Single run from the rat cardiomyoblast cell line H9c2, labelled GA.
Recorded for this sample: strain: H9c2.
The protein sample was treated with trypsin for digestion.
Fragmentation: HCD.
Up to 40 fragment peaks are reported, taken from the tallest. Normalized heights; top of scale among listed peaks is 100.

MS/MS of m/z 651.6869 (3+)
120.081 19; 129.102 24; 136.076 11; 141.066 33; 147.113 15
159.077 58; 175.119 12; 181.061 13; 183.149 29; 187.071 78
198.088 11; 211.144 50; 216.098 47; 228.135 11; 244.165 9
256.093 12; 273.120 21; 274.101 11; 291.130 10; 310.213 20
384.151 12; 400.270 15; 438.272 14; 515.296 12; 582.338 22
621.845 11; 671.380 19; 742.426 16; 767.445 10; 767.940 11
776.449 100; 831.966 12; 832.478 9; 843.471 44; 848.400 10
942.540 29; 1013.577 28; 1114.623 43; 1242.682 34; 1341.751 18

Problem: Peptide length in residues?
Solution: It has 18 residues.

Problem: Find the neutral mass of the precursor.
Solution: The neutral mass is 1952.039 Da, from (m/z − 1.00728) × 3.

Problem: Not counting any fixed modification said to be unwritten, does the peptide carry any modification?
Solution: The answer is no.

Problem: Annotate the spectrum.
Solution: y(1) = 147.11, y(2) = 244.17, y(3) = 400.27, y(4) = 515.30, y(6) = 742.43, y(7) = 843.47, y(8) = 942.54, y(9) = 1013.58, y(10) = 1114.62, y(11) = 1242.68, y(11)++ = 621.85, y(12) = 1341.75, y(12)++ = 671.38, y(14)++ = 776.45, b(2) = 187.07, b(3) = 274.10, y(1)-H2O = 129.10, y(14)-H2O++ = 767.45, y(14)-NH3++ = 767.94, y(15)-NH3++ = 831.97, b(3)-H2O = 256.09, b(4)-H2O = 384.15, a(2) = 159.08, internal PL-CO = 183.15, internal SQ-H2O = 198.09, internal PL = 211.14, internal SQ = 216.10, internal VQ = 228.14, internal PLV = 310.21, internal QPLV = 438.27

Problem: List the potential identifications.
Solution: GESQPLVQTAVTNIDRPK, 99%

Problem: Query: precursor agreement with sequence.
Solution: +3.2 ppm, based on a calculated m/z of 651.6848.

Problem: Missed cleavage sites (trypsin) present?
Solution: The peptide contains none.

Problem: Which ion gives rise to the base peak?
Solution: Assignment for m/z 776.449: y(14)++, i.e. the last 14 residues (PLVQTAVTNIDRPK), charge 2+.